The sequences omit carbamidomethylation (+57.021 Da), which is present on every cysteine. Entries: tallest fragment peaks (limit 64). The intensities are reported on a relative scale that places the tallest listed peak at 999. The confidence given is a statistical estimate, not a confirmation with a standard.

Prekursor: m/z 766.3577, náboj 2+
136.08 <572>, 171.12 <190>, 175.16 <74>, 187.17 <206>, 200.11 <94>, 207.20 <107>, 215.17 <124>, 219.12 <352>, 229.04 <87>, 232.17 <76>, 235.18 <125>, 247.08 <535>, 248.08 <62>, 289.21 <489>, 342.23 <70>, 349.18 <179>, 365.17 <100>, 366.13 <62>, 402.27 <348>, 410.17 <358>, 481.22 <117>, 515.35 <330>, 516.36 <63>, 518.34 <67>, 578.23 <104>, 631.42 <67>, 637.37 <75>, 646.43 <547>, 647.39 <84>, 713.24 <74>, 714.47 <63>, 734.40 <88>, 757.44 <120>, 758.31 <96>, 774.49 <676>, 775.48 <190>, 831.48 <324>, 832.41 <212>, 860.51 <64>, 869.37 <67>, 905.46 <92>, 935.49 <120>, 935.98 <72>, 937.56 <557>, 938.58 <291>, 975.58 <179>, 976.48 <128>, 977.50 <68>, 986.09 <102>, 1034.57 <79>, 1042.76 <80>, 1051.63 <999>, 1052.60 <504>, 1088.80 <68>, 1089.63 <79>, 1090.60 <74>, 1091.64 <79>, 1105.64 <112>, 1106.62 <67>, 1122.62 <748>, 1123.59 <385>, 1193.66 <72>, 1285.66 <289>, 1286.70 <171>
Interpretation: DMYANYQMLLGGR [99%]
Modifications: none
Mass error: +3.2 ppm
Explained intensity: 72%
Bond coverage: 11 of 12
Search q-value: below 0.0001
Organism: Nitrosopumilus maritimus
Measured neutral mass: 1530.701 Da
Order taken from the database: D1-M2
Fragment matches:
136.08 <572> immonium Y, 171.12 <190> n/a, 175.16 <74> y1, 187.17 <206> n/a, 200.11 <94> n/a, 207.20 <107> n/a, 215.17 <124> y2-NH3, 219.12 <352> a2, 229.04 <87> b2-H2O, 232.17 <76> y2, 235.18 <125> n/a, 247.08 <535> b2, 248.08 <62> n/a, 289.21 <489> y3, 342.23 <70> n/a, 349.18 <179> n/a, 365.17 <100> n/a, 366.13 <62> n/a, 402.27 <348> y4, 410.17 <358> b3, 481.22 <117> b4, 515.35 <330> y5, 516.36 <63> y5 iso1, 518.34 <67> n/a, 578.23 <104> b5-NH3, 631.42 <67> n/a, 637.37 <75> n/a, 646.43 <547> y6, 647.39 <84> y6 iso1, 713.24 <74> n/a, 714.47 <63> n/a, 734.40 <88> n/a, 757.44 <120> n/a, 758.31 <96> n/a, 774.49 <676> y7, 775.48 <190> y7 iso1, 831.48 <324> n/a, 832.41 <212> n/a, 860.51 <64> n/a, 869.37 <67> b7-NH3, 905.46 <92> n/a, 935.49 <120> n/a, 935.98 <72> n/a, 937.56 <557> y8, 938.58 <291> y8 iso1, 975.58 <179> n/a, 976.48 <128> n/a, 977.50 <68> n/a, 986.09 <102> n/a, 1034.57 <79> y9-NH3, 1042.76 <80> n/a, 1051.63 <999> y9, 1052.60 <504> y9 iso1, 1088.80 <68> n/a, 1089.63 <79> n/a, 1090.60 <74> n/a, 1091.64 <79> n/a, 1105.64 <112> y10-NH3, 1106.62 <67> y10-NH3 iso1, 1122.62 <748> y10, 1123.59 <385> y10 iso1, 1193.66 <72> n/a, 1285.66 <289> y11, 1286.70 <171> y11 iso1

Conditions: Organism of origin: Nitrosopumilus maritimus SCM1. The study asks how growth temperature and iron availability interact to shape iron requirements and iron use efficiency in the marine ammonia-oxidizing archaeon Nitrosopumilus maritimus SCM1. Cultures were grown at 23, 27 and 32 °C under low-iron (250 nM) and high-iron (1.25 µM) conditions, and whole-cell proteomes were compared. The proteins were cleaved with trypsin. These spectra were measured on Orbitrap Fusion. Fragment m/z values are accurate only to about 0.5.